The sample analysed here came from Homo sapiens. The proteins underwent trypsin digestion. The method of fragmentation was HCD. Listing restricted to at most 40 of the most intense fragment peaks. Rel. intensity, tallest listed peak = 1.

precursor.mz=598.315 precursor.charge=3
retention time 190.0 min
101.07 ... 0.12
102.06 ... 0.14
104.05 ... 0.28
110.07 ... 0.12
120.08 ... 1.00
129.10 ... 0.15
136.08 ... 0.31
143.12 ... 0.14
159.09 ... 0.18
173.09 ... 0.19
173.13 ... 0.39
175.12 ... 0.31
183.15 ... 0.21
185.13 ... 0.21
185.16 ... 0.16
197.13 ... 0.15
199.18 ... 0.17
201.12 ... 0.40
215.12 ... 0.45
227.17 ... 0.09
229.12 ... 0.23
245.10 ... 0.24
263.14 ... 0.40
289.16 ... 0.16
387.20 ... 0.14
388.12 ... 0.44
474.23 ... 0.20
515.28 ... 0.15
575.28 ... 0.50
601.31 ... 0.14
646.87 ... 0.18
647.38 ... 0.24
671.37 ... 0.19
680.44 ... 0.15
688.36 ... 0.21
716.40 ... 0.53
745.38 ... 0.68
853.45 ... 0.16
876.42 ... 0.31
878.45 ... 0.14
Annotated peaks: imm. M = 104.05, imm. F = 120.08, a2 = 173.13, y1 = 175.12, b2 = 201.12, y3 = 387.20, y4 = 474.23, b5 = 515.28, y5 = 575.28, b7 = 671.37, y6 = 688.36, y7 = 745.38, y8 = 876.42
Call: TVTNVVGFVMGLTSPDR, probability 0.99
Theoretical neutral mass: 1791.9189 Da; Intensity explained: 45%; Cleavages seen: 10 of 16